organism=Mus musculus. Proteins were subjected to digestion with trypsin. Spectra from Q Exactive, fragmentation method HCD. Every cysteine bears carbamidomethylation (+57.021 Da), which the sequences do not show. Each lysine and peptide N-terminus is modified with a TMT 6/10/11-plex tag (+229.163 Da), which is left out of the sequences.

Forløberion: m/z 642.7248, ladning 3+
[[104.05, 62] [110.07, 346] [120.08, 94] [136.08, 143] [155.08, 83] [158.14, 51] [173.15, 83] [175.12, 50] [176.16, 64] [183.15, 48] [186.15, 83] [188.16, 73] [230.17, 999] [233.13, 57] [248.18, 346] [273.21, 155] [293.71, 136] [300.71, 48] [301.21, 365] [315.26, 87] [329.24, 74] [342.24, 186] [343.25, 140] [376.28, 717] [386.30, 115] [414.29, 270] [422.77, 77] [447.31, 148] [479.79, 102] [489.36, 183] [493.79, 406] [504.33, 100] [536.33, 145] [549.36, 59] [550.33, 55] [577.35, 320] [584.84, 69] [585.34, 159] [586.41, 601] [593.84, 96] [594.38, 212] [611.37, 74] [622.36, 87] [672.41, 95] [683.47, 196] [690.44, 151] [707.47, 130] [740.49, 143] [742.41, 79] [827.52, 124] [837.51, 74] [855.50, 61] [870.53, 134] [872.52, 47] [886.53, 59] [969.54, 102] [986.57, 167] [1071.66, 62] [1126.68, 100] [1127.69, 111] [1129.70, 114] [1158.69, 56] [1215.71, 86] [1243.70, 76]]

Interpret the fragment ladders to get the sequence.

The precursor appears at m/z 642.7248 with charge 3+; its neutral mass is 1925.153 Da.

From the C-terminus, the y series, with water plus one proton (19.018) as its origin:
y1 376.28: +357.26 = K(+229.16)
y2 489.36: +113.08 = L/I
y3 586.41: +97.05 = P
y4 683.47: +97.06 = P
y5 740.49: +57.02 = G
y6 827.52: +87.03 = S
From the last y ion to the whole peptide (MH+): 1098.64 = an unassigned stretch

In the b series, reading runs from the N-terminus and begins at a proton (1.007):
b1 343.25: +342.24 = L/I with the terminal +229.16
b? 872.52: +529.27 = an unassigned stretch
b? 986.57: +114.05 = N
b? 1243.70: +257.13 = possibly A + W, or R + T (order not shown)

The complement of y 827.52 lies 113.08 from b 986.57: L/I

From these steps alone: L<529.27>NLSGPPLK. L = Leu or Ile.

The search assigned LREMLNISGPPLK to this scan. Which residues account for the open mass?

Gap 529.27 -> REML (529.268)
The peptide's calculated mass is 1925.154 Da.

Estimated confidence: firm, 99%
Assigned peaks: immonium M 104.05 | int(GP) 155.08 | tag ion 230.17 | y3 2+ 293.71 | a1 315.26 | y4 2+ 342.24 | b1 343.25 | y1 376.28 | y2 489.36 | b6 2+ 493.79 | b7 2+ 550.33 | b8-H2O 2+ 584.84 | b8-NH3 2+ 585.34 | y3 586.41 | b8 2+ 593.84 | b3-NH3 611.37 | b9 2+ 622.36 | y4 683.47 | y5 740.49 | b4-NH3 742.41 | y6 827.52 | b5-NH3 855.50 | b5 872.52 | b6-NH3 969.54 | b6 986.57 | a9 1215.71 | b9 1243.70